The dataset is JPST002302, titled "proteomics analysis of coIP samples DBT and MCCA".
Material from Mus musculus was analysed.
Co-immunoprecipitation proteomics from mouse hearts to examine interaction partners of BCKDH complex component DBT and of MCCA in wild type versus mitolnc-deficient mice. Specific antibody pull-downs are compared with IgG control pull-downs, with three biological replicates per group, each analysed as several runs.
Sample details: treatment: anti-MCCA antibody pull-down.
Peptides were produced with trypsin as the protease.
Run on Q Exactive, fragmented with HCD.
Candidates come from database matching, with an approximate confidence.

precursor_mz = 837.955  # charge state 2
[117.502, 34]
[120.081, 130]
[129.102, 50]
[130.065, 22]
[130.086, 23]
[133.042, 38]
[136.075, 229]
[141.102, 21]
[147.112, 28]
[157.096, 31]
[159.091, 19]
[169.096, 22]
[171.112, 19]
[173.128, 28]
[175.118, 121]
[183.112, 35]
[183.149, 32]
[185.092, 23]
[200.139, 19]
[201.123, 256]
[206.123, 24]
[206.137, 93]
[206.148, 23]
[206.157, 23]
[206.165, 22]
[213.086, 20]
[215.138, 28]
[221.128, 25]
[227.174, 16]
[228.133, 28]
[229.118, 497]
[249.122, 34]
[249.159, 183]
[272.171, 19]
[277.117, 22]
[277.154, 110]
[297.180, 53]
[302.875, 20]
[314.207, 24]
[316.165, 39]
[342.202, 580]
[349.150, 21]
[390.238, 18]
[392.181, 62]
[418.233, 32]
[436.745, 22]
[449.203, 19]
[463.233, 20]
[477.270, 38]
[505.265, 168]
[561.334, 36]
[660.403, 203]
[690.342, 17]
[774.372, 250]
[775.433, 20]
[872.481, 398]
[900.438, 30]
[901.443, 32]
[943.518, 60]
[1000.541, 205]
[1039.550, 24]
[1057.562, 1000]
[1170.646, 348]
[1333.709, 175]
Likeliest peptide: DIIYIGGAPDVATLTR (prob. 99%)
PTMs: none
Chemical formula: C75H123N19O24
Share of listed intensity explained: 78%
Bond coverage: 11 of 15
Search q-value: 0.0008
Protein: Basement membrane-specific heparan sulfate proteoglycan core protein (Hspg2, Q05793)
Location: 3646-3661
Protein's organism: Mus musculus
Residues the ladder does not order: D1-I2, A12-T15
Fragment matches:
Imm-Y 136.08
internal AP-CO 141.10
internal AP 169.10
internal IG 171.11
y1 175.12
internal PD-CO 185.09
a2 201.12
internal PD 213.09
internal TL 215.14
internal II 227.17
internal IGG 228.13
b2 229.12
internal IY-CO 249.16
internal IY 277.15
a3 314.21
b3 342.20
internal IIY 390.24
y8++ 436.75
a4 477.27
b4 505.27
y5 561.33
y6 660.40
y7 775.43
y8 872.48
y9 943.52
y10 1000.54
y11-H2O 1039.55
y11 1057.56
y12 1170.65
y13 1333.71